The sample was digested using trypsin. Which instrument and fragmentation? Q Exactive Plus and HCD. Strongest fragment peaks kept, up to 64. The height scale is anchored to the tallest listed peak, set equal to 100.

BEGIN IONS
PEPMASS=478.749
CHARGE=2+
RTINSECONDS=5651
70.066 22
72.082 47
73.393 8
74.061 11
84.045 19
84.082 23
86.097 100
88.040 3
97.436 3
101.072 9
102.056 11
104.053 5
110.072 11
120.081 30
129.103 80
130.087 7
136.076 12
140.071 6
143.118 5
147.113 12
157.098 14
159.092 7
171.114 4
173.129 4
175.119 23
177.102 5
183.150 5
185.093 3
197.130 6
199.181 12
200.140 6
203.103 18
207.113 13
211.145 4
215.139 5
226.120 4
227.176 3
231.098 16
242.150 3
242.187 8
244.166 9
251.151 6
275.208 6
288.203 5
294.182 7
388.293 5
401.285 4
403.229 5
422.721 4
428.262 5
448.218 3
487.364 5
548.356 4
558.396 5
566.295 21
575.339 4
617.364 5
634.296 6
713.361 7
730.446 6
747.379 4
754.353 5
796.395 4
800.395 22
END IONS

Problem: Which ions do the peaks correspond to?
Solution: 86.10 imm L/I, 129.10 a2, 72.08 imm V, 120.08 imm F, 175.12 y1, 800.40 y6, 566.30 y4, 157.10 b2, 136.08 imm Y, 713.36 y5, 403.23 y3, 226.12 b3-H2O, 88.04 imm D

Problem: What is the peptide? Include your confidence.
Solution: GVSFYLDR
Probability correct: 0.99

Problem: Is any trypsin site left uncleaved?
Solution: No, none.

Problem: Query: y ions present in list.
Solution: y1, y3, y4, y5 and y6.

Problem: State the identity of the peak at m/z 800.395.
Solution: The peak at m/z 800.395 is the ion y6, which here means the last 6 residues (SFYLDR), charge 1+.